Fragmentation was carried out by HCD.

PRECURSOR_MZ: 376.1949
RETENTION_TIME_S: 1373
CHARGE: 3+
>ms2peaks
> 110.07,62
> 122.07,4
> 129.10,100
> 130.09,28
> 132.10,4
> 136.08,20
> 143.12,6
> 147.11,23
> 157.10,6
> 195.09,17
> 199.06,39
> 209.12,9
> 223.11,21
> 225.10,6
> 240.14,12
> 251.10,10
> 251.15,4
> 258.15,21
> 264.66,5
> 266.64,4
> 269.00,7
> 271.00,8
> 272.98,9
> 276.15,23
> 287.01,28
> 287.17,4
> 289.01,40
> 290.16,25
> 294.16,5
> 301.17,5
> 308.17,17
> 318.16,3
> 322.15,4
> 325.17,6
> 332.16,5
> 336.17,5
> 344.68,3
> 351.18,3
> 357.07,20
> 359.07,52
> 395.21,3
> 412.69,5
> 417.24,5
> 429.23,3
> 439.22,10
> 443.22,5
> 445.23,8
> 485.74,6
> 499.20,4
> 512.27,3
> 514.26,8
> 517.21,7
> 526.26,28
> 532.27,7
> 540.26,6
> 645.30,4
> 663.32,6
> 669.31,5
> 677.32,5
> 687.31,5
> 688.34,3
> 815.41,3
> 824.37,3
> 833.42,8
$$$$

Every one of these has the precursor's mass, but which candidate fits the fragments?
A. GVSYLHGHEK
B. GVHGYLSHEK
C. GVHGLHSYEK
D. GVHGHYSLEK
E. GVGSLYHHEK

Answer: C

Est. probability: 0.99
Labelled peaks:
110.07  imm. H
129.10  a2
130.09  y1-NH3
136.08  imm. Y
147.11  y1
157.10  b2
195.09  internal HG
223.11  internal SY-CO
225.10  internal HS
251.10  internal SY
251.15  internal LH
258.15  y2-H2O
276.15  b3-H2O
294.16  b3
301.17  b6^2
308.17  internal HGL
332.16  y5^2
344.68  b7^2
351.18  b4
395.21  internal GLHS
439.22  y3
445.23  internal HGLH
485.74  y8^2
517.21  internal HSYE
526.26  y4
645.30  y5-H2O
663.32  y5
815.41  y7-H2O
833.42  y7